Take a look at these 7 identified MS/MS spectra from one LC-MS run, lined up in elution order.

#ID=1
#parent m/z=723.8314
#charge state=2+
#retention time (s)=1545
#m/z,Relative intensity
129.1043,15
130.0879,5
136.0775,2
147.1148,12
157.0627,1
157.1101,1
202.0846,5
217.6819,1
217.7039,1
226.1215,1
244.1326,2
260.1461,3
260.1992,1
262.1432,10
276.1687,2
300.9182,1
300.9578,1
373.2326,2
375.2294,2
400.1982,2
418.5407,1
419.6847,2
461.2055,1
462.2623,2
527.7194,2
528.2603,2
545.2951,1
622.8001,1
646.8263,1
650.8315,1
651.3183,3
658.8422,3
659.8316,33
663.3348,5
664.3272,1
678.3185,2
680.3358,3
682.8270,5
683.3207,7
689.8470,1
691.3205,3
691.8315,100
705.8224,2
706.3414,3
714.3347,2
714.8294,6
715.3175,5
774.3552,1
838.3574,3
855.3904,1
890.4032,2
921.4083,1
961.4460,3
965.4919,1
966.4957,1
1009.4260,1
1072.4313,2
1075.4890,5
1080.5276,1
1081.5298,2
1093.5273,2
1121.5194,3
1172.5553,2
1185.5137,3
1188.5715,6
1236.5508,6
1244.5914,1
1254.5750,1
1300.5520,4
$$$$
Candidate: RNEQYM[Oxidation]M[Oxidation]SLDK 99%
Ion assignments: 691.8315 (precursor-CH4SO++) | 129.1043 (y_1-H2O) | 147.1148 (y_1) | 262.1432 (y_2) | 714.8294 (precursor-H2O++) | 1236.5508 (b_10-CH4SO) | 715.3175 (precursor-NH3++) | 130.0879 (y_1-NH3) | 1300.5520 (b_10) | 691.3205 (b_5) | 838.3574 (b_6) | 1121.5194 (b_9-CH4SO) | 1185.5137 (b_9) | 528.2603 (b_4) | 375.2294 (y_3) | 462.2623 (y_4) | 136.0775 (Y immonium) | 527.7194 (b_8-H2O++) | 400.1982 (b_3) | 419.6847 (b_6++) | 244.1326 (y_2-H2O) | 1072.4313 (b_8)
Looks chimeric with: MKLNANNEQETR, charge 2, m/z 724.36; its peaks: 260.1461 (b_2) | 276.1687 (y_2) | 373.2326 (b_3) | 890.4032 (y_7) | 961.4460 (y_8) | 1075.4890 (y_9) | 1172.5553 (b_10) | 1188.5715 (y_10)

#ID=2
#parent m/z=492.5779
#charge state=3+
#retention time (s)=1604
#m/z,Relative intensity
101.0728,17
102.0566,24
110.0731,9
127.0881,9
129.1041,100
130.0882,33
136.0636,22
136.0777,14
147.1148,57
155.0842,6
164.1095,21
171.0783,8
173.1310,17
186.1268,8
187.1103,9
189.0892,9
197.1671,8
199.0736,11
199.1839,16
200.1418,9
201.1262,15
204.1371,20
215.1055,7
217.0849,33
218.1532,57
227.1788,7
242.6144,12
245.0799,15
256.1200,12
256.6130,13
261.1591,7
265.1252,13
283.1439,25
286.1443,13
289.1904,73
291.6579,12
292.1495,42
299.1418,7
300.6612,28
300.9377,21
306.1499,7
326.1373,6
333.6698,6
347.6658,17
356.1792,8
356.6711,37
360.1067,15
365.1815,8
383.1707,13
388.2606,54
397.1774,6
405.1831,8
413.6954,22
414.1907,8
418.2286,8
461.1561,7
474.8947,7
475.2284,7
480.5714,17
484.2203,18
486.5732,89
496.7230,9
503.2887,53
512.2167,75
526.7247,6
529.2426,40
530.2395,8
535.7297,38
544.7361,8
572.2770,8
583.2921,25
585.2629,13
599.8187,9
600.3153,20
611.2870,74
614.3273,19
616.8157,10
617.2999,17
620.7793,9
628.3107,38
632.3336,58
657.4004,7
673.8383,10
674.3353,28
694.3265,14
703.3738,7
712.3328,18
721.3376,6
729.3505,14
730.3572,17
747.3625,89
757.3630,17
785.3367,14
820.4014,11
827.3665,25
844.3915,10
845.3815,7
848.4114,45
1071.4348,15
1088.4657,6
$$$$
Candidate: QDREVTDEDVAAK 99%
Ion assignments: 129.1041 (y_1-H2O) | 747.3625 (y_7) | 486.5732 (precursor-H2O+++) | 512.2167 (b_4-NH3) | 611.2870 (b_5-NH3) | 289.1904 (y_3) | 632.3336 (y_6) | 147.1148 (y_1) | 218.1532 (y_2) | 388.2606 (y_4) | 503.2887 (y_5) | 848.4114 (y_8) | 529.2426 (b_4) | 628.3107 (b_5) | 535.7297 (b_9-H2O++) | 356.6711 (b_6-NH3++) | 217.0849 (TD internal) | 130.0882 (y_1-NH3) | 674.3353 (y_12++) | 827.3665 (b_7-NH3) | 102.0566 (E immonium) | 413.6954 (b_7-H2O++) | 600.3153 (a_5) | 614.3273 (y_6-H2O) | 712.3328 (b_6-NH3) | 101.0728 (a_1) | 245.0799 (DE internal) | 360.1067 (DED internal) | 1071.4348 (b_9-NH3) | 201.1262 (y_2-NH3) | 383.1707 (b_3-NH3) | 286.1443 (DVA internal) | 256.6130 (b_4-NH3++) | 265.1252 (b_4++) | 585.2629 (b_10-H2O++) | 256.1200 (b_4-H2O++) | 199.0736 (TD-H2O internal) | 616.8157 (y_11++) | 844.3915 (b_7) | 620.7793 (b_11-H2O++) | 200.1418 (y_2-H2O) | 187.1103 (DV-CO internal) | 189.0892 (TD-CO internal) | 365.1815 (b_6++) | 356.1792 (b_6-H2O++) | 544.7361 (b_9++) | 215.1055 (DV internal) | 306.1499 (b_5-NH3++) | 461.1561 (TDED internal) | 1088.4657 (b_9)

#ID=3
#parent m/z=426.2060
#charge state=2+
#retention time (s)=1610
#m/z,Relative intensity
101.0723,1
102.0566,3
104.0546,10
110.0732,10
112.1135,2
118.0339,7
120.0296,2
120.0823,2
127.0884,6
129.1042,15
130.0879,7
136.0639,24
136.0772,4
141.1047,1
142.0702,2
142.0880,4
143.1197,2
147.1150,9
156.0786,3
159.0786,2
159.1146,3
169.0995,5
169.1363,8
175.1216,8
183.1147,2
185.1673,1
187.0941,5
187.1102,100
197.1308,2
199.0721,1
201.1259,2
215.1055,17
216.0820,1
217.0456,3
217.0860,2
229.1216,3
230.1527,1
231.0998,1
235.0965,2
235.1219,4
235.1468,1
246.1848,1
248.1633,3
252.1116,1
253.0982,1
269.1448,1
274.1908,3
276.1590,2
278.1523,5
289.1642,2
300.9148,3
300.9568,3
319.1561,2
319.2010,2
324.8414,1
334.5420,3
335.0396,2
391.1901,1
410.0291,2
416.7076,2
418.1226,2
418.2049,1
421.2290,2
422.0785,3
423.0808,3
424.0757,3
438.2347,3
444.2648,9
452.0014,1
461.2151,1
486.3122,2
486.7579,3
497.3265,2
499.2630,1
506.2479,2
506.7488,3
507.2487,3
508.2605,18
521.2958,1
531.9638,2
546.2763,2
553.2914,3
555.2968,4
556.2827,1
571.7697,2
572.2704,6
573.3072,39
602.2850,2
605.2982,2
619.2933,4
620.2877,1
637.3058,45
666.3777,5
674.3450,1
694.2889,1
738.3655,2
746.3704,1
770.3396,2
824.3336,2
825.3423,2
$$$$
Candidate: DVESM[Oxidation]VR 99%
Ion assignments: 187.1102 (a_2) | 637.3058 (y_5) | 573.3072 (y_5-CH4SO) | 508.2605 (y_4) | 215.1055 (b_2) | 104.0546 (M immonium) | 444.2648 (y_4-CH4SO) | 175.1216 (y_1) | 619.2933 (y_5-H2O) | 102.0566 (E immonium) | 274.1908 (y_2) | 319.1561 (y_5++) | 421.2290 (y_3)

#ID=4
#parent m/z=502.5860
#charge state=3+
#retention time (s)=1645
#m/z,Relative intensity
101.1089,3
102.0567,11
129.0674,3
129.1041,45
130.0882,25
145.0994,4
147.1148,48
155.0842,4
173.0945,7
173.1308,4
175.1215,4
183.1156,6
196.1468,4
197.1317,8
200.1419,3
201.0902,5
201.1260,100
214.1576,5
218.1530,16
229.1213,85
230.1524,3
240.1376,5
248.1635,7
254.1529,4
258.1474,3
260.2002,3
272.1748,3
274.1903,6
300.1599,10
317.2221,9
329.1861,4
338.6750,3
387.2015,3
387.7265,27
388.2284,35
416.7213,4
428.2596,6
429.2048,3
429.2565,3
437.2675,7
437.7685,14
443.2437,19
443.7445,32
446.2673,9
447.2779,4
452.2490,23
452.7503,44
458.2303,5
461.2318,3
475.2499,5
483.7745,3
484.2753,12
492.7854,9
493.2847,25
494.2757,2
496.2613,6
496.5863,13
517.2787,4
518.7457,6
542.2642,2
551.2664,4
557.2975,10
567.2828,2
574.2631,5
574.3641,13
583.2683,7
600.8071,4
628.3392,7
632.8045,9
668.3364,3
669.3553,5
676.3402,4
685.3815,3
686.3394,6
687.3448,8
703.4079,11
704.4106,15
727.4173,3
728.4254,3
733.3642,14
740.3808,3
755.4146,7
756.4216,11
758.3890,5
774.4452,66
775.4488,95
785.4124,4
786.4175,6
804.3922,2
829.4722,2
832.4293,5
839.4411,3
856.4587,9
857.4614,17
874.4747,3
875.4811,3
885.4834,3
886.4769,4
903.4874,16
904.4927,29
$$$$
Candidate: QIVEDM[Oxidation]EKNEVR 90%
Ion assignments: 857.4614 (y_7-CH4SO) | 496.5863 (precursor-H2O+++) | 102.0567 (E immonium) | 632.8045 (y_10++) | 583.2683 (y_9++) | 518.7457 (y_8++) | 274.1903 (y_2) | 574.2631 (y_9-H2O++) | 214.1576 (a_2) | 517.2787 (y_4) | 600.8071 (y_10-CH4SO++) | 175.1215 (y_1) | 551.2664 (y_9-CH4SO++) | 668.3364 (b_6-CH4SO) | 101.1089 (K immonium) | 461.2318 (y_7++) | 567.2828 (b_5-H2O)

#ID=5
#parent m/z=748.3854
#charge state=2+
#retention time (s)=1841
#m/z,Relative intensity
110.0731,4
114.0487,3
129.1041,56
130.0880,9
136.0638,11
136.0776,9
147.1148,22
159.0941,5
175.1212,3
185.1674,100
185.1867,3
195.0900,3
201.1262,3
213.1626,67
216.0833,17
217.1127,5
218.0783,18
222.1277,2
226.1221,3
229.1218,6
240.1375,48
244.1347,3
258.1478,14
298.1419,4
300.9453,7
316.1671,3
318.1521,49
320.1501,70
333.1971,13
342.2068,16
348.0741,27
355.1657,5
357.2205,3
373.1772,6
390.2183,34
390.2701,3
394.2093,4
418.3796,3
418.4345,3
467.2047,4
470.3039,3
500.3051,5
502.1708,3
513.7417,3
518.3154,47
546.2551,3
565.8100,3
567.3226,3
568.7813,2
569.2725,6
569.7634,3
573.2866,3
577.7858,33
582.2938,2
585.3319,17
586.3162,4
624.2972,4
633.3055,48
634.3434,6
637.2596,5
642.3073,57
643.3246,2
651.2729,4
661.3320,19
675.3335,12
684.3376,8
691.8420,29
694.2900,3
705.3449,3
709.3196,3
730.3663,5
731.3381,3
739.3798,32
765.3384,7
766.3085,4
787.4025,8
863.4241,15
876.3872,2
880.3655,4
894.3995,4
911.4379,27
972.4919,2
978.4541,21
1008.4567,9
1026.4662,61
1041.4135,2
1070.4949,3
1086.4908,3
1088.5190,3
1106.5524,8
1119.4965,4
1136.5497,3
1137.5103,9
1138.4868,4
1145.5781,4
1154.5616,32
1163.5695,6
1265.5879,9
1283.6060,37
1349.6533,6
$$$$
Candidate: LVEKDYDDKGWK 99%
Ion assignments: 185.1674 (a_2) | 213.1626 (b_2) | 1026.4662 (y_8) | 642.3073 (y_10++) | 129.1041 (y_1-H2O) | 240.1375 (EK-H2O internal) | 633.3055 (y_10-H2O++) | 518.3154 (y_4) | 1283.6060 (y_10) | 390.2183 (y_3) | 577.7858 (y_9++) | 1154.5616 (y_9) | 739.3798 (precursor-H2O++) | 691.8420 (y_11++) | 911.4379 (y_7) | 147.1148 (y_1) | 978.4541 (b_8) | 585.3319 (b_5) | 342.2068 (b_3) | 863.4241 (b_7) | 258.1478 (EK internal) | 333.1971 (y_2) | 675.3335 (b_11++) | 136.0776 (Y immonium) | 1265.5879 (y_10-H2O) | 130.0880 (y_1-NH3) | 1008.4567 (y_8-H2O) | 1106.5524 (b_9) | 373.1772 (EKD internal) | 1349.6533 (b_11) | 569.2725 (y_9-NH3++) | 1163.5695 (b_10) | 229.1218 (VE internal) | 500.3051 (y_4-H2O) | 355.1657 (EKD-H2O internal) | 730.3663 (y_6-H2O) | 159.0941 (W immonium) | 201.1262 (VE-CO internal) | 244.1347 (KD internal) | 573.2866 (b_10-H2O++) | 316.1671 (y_2-NH3) | 567.3226 (b_5-H2O) | 470.3039 (b_4) | 513.7417 (y_8++) | 357.2205 (VEK internal) | 1136.5497 (y_9-H2O) | 582.2938 (b_10++) | 568.7813 (y_9-H2O++)

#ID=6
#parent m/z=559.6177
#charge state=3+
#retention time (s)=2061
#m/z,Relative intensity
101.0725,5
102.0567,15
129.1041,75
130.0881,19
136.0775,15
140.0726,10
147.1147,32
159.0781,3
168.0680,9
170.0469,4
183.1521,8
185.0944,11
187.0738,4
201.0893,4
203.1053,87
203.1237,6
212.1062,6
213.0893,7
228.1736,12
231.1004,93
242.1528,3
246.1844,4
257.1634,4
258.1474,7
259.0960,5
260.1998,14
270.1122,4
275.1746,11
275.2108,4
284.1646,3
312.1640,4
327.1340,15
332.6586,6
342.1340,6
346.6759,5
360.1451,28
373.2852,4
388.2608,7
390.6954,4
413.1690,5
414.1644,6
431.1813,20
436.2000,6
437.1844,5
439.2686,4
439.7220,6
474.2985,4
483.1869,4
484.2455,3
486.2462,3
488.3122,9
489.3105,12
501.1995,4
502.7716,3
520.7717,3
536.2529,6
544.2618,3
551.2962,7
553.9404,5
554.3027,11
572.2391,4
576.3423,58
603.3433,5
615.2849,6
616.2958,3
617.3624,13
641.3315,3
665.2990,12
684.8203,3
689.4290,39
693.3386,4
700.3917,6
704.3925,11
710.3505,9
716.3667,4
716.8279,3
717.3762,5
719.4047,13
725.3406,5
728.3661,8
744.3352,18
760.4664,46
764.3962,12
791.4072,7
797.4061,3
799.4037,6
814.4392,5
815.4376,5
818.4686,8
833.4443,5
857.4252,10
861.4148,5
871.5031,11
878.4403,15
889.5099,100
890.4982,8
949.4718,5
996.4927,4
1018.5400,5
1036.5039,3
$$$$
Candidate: KVPNDSSANM[Oxidation]EDILK 99%
Ion assignments: 129.1041 (y_1-H2O) | 147.1147 (y_1) | 130.0881 (y_1-NH3) | 102.0567 (E immonium) | 878.4403 (y_7) | 260.1998 (y_2) | 617.3624 (y_5) | 764.3962 (y_6) | 228.1736 (b_2) | 554.3027 (b_5) | 710.3505 (b_7-H2O) | 488.3122 (y_4) | 728.3661 (b_7) | 439.7220 (y_7++) | 700.3917 (y_6-CH4SO) | 799.4037 (b_8) | 815.4376 (y_7-CH4SO iso1) | 949.4718 (y_8) | 861.4148 (y_7-NH3) | 553.9404 (precursor-NH3+++) | 814.4392 (y_7-CH4SO) | 725.3406 (y_13++) | 373.2852 (y_3) | 312.1640 (b_6-H2O++) | 693.3386 (y_13-CH4SO++) | 439.2686 (b_4) | 996.4927 (b_10-CH4SO) | 1036.5039 (y_9) | 716.8279 (y_13-NH3++) | 641.3315 (b_6)
Looks chimeric with: TEEAISTLQK, charge 2, m/z 560.31; its peaks: 231.1004 (b_2) | 275.1746 (y_2) | 360.1451 (b_3) | 388.2608 (y_3) | 431.1813 (b_4) | 489.3105 (y_4) | 576.3423 (y_5) | 689.4290 (y_6) | 760.4664 (y_7) | 889.5099 (y_8)

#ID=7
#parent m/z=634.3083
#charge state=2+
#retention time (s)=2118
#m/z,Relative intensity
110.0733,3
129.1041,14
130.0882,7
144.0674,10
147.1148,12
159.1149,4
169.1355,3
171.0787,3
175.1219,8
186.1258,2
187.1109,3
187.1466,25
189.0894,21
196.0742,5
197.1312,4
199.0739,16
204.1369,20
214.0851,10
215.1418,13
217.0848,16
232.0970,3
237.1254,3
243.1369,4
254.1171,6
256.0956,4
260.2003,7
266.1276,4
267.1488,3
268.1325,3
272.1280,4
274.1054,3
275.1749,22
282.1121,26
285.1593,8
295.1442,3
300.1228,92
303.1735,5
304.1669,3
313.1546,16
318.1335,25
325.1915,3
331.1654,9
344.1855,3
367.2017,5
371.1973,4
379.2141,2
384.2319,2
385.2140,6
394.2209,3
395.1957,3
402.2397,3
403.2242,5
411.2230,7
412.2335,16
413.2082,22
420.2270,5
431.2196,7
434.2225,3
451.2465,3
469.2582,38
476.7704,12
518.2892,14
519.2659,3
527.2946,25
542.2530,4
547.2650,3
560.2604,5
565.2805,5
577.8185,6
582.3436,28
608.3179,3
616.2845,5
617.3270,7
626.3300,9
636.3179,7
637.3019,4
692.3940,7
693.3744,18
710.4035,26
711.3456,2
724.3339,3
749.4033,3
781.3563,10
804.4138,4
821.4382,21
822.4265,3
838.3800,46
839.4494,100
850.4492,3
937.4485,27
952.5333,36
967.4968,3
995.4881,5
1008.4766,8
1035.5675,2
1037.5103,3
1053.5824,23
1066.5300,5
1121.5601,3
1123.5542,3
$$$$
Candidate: GSSVVGGSGFEER 90%
Ion assignments: 838.3800 (y_8) | 937.4485 (y_9) | 313.1546 (b_4-H2O) | 214.0851 (b_3-H2O) | 781.3563 (y_7) | 331.1654 (b_4) | 175.1219 (y_1) | 637.3019 (y_5) | 304.1669 (y_2) | 724.3339 (y_6) | 1123.5542 (y_11) | 232.0970 (b_3)

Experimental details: Conditions of this sample: material: bacterial cells; medium: meat simulation medium; time: exponential growth phase. Protease used: trypsin. The spectra come from Q Exactive HF-X, and fragmentation was by HCD.